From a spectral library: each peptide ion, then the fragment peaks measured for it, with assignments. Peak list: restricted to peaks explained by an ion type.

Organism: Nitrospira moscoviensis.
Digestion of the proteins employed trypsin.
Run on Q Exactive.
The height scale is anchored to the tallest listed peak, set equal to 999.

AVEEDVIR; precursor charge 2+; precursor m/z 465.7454
72.081; 546 imm. V
84.044; 32 imm. E-H2O
86.096; 117 imm. L/I
102.055; 77 imm. E
112.087; 17 imm. R-NH3
143.117; 999 a2
158.091; 22 y1-NH3
171.112; 289 b2
175.118; 203 y1
201.122; 37 internal VE-CO
229.116; 30 internal VE
271.175; 38 y2-NH3
288.201; 108 y2
356.107; 46 internal EED-H2O
374.117; 18 internal EED
387.269; 131 y3
502.295; 129 y4
631.336; 144 y5
742.369; 69 y6-H2O
743.356; 20 y6-NH3
760.378; 336 y6
Conf.: high, 99%